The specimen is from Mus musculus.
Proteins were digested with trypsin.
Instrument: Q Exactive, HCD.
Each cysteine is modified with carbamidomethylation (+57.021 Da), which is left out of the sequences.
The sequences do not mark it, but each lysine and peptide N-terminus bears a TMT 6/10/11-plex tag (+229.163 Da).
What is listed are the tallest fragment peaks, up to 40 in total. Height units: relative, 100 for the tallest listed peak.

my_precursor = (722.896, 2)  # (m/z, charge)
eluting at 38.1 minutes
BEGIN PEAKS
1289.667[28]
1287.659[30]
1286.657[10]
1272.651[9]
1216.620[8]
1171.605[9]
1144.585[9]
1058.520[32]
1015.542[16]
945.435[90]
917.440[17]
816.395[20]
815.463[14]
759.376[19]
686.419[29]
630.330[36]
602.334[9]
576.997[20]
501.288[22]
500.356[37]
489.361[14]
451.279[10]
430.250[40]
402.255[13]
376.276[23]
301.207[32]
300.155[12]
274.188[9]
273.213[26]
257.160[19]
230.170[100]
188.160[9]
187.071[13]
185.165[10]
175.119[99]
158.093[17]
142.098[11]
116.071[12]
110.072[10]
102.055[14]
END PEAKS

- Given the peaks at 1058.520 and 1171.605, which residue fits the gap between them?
  Measured gap 113.085 versus residue mass 113.084: a match to leucine or isoleucine (L/I).

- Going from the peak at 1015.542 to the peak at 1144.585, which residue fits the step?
  The observed gap, 129.043, agrees with the residue mass of glutamate (E), 129.043.

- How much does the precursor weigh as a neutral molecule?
  1443.777 Da, i.e. (m/z − 1.00728) × 2.

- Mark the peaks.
  175.119 (y_1 +R); 274.188 (y_2 +V); 500.356 (y_4 +LL); 686.419 (y_6 +GE); 815.463 (y_7 +E); 1015.542 (y_9 +AE); 1144.585 (y_10 +E); 301.207 (b_1 +A); 430.250 (b_2 +E); 501.288 (b_3 +A); 630.330 (b_4 +E); 759.376 (b_5 +E); 816.395 (b_6 +G); 945.435 (b_7 +E); 1058.520 (b_8 +L); 1171.605 (b_9 +L); 158.093 (y_1-NH3); 257.160 (y_2-NH3); 273.213 (a_1); 402.255 (a_2); 602.334 (a_4); 917.440 (a_7); 187.071 (internal EG); 300.155 (internal GEL); 102.055 (Imm-E); 230.170 (whole tag)

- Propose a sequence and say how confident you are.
  AEAEEGELLVR (prob. 0.99)

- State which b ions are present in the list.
  b1, b2, b3, b4, b5, b6, b7, b8 and b9.

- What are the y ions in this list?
  y1, y2, y4, y6, y7, y9 and y10.

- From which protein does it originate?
  Ryanodine receptor 1 (Ryr1, E9PZQ0), residues 3386 to 3396.

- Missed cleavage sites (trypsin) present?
  None were missed.